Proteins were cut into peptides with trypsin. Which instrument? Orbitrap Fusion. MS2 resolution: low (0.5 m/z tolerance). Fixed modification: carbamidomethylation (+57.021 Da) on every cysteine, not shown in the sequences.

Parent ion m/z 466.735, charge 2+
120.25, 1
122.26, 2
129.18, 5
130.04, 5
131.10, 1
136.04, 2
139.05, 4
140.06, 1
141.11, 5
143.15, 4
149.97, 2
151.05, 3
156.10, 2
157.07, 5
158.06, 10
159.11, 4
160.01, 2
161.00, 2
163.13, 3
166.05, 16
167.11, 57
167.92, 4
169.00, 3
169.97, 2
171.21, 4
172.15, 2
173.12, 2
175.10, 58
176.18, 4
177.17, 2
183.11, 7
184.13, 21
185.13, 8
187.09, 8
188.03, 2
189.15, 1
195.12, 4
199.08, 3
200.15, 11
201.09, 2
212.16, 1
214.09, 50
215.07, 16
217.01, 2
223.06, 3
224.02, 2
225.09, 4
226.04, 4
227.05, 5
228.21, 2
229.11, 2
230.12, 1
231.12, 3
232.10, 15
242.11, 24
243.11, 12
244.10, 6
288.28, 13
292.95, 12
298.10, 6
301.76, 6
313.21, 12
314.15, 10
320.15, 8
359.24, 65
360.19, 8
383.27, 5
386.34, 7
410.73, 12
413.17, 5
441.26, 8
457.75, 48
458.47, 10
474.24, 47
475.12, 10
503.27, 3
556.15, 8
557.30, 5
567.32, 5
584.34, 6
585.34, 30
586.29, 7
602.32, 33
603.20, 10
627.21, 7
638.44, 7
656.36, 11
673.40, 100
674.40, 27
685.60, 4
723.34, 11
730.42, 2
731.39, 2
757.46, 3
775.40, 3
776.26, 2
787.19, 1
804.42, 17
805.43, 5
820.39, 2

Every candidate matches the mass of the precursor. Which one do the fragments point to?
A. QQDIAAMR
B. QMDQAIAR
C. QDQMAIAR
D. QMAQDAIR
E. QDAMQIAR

D, that is, QMAQDAIR. b and y ions with a match: 5 for A, 5 for B, 5 for C, 8 for D and 4 for E.

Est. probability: 99%
Fragment annotation:
175.10  y1
288.28  y2
359.24  y3
474.24  y4
602.32  y5
673.40  y6
804.42  y7
157.07  y1-H2O
158.06  y1-NH3
584.34  y5-H2O
585.34  y5-NH3
656.36  y6-NH3
242.11  b2-H2O
313.21  b3-H2O
441.26  b4-H2O
556.15  b5-H2O
627.21  b6-H2O
232.10  a2
457.75  parent-H2O(2+)
360.19  y3 13C
475.12  y4 13C
586.29  y5-NH3 13C
603.20  y5 13C
674.40  y6 13C
805.43  y7 13C